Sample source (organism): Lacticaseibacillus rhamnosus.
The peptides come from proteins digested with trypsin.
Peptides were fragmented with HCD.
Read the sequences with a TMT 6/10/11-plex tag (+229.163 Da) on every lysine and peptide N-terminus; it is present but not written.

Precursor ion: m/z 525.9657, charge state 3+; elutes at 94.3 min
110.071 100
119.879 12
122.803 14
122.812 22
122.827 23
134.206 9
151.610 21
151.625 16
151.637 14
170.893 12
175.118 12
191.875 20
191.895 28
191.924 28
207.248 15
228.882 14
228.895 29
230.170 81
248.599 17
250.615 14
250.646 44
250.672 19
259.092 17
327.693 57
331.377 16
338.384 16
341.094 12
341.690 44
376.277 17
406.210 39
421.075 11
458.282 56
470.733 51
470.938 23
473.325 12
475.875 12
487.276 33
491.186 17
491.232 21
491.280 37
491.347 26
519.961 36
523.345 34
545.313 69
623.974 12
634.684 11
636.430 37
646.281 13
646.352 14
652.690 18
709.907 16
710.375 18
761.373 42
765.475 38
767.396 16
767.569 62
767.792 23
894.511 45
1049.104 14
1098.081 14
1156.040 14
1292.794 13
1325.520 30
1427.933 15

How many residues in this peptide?
Residues: 9.

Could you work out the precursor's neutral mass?
Applying (m/z − 1.00728) × 3 yields 1574.875 Da.

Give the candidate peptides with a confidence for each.
LDSHEELKF (prob. 0.99)

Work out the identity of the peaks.
110.07 (immonium H), 230.17 (tag ion), 341.69 (b4++), 406.21 (b5++), 458.28 (b2), 470.73 (b6++), 519.96 (p-H2O+++), 523.35 (y2), 545.31 (b3), 636.43 (y3), 765.48 (y4), 894.51 (y5)

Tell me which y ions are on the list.
y2, y3, y4 and y5.